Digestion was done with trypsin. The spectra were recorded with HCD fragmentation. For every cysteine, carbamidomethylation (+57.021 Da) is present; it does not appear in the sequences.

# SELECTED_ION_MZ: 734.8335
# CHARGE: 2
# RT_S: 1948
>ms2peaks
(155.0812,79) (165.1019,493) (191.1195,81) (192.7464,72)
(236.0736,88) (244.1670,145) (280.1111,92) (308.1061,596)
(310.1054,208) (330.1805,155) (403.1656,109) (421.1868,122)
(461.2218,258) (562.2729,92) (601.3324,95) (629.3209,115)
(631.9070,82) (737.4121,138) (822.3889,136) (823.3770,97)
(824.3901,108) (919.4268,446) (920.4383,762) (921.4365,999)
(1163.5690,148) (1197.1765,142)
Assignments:
461.2218 → y4
562.2729 → y5
822.3889 → y7
919.4268 → y8
308.1061 → b2
421.1868 → b3
280.1111 → a2
403.1656 → internal CLE
Assignment: FCLEPPYTGPCK
Probability: 98%
Mods: only the fixed ones
Chemical formula: C66H97N15O19S2
Mass error: -0.1 ppm
Intensity explained: 32%
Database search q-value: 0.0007
Cleavage: one end was not made by the enzyme
Order not fixed by the main ion series: F1-C2, P6-Y7, G9-K12